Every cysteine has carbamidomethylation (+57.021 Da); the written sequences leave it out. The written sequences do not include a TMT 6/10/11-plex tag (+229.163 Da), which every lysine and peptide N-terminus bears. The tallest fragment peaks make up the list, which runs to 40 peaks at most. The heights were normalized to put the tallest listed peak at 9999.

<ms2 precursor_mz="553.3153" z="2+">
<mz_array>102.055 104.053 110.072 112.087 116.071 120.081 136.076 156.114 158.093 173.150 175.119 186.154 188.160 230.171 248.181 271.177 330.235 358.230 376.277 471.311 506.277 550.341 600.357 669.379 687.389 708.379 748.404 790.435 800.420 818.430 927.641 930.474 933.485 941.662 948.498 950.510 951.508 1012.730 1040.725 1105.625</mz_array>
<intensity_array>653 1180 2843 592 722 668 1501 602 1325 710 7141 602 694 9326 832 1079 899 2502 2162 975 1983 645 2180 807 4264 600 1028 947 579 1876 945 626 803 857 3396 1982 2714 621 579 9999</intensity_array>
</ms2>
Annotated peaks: {"175.119": "y1 +R", "506.277": "y4 +SMI", "748.404": "y6 +LE", "358.230": "b1 +Q", "471.311": "b2 +L", "600.357": "b3 +E", "687.389": "b4 +S", "818.430": "b5 +M", "158.093": "y1-NH3", "271.177": "y2-NH3", "669.379": "b4-H2O", "800.420": "b5-H2O", "330.235": "a1", "790.435": "a5", "1105.625": "precursor", "102.055": "imm(E)", "104.053": "imm(M)", "112.087": "imm(R-NH3)", "230.171": "whole tag"}
Best match: QLESMIR (prob. 98%)
Elemental formula: C44[13C]4H85N12[15N]O14S | Monoisotopic mass: 1104.6164 Da | Mass error: -0.3 ppm | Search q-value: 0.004 | Source protein: DNA replication licensing factor MCM6 (MCM6, Q14566) | Protein's organism: Homo sapiens | Measured neutral mass: 1104.616 Da

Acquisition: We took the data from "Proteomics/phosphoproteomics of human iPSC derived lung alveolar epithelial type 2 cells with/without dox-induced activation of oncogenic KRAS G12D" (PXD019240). Species of origin: Homo sapiens. Sample details: strain: iPSC line with NKX2-1 GFP and SFTPC tdTomato reporters; material: iPSC-derived alveolar epithelial type 2 cells; genotype: doxycycline-inducible KRAS G12D in AAVS1; extract: whole proteome; tmt mix: doxycycline vs vehicle. Proteolysis: trypsin. The mass spectrometer used for acquisition was Q Exactive HF-X. Where isotope peaks gave a fragment's charge, it was converted to its singly charged m/z.